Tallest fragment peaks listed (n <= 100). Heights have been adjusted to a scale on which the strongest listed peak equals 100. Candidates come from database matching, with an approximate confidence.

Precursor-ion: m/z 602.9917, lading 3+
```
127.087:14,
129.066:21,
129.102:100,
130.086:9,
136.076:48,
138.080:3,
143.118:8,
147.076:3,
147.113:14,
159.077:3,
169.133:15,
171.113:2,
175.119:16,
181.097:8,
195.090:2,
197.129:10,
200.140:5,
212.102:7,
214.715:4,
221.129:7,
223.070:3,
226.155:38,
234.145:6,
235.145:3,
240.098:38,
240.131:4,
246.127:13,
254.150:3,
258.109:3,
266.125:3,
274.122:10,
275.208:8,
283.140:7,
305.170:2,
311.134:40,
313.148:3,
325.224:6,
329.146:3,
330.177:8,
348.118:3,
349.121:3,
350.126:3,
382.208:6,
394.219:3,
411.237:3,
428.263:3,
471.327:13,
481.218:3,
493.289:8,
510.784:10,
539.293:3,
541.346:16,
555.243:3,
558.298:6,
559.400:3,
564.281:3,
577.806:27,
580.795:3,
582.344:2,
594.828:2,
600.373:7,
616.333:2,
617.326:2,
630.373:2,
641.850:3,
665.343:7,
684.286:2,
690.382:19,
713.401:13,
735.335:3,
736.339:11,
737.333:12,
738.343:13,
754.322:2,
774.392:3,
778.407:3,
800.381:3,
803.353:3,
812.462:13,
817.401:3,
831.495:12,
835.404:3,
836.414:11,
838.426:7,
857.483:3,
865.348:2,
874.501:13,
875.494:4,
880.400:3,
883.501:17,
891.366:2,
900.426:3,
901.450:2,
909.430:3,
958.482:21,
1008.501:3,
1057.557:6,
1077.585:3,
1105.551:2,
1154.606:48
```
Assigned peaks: y1 +K at 147.113 | y2 +K at 275.208 | y4 +PV at 471.327 | y5 +E at 600.373 | y9 at 958.482 | y10 +V at 1057.557 | y11 +P at 1154.606 | y11++ at 577.806 | y12++ +K at 641.850 | y13++ +P at 690.382 | b2 +EQ at 258.109 | b3 +A at 329.146 | y1-H2O at 129.102 | y1-NH3 at 130.086 | b2-H2O at 240.098 | b3-H2O at 311.134 | PVG internal at 254.150 | VPK internal at 325.224 | PVGGED internal at 555.243
Likeliest peptide: EQAVPKPVGGEDEPVKK
Confidence in the match: confident
Formula: C79H131N21O27
Share of listed intensity explained: 40%
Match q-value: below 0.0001
From protein: Large ribosomal subunit protein uL22 (DPMN_110398, A0A9D4KBY9)
Protein positions: 154-170
Neutral mass: 1805.953 Da
Order not shown by the fragments: E1-Q2, G9-D12, P14-V15

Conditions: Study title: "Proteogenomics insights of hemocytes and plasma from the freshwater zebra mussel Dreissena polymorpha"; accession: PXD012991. Sample species: Dreissena polymorpha. The protease here was trypsin. MS used: Q Exactive.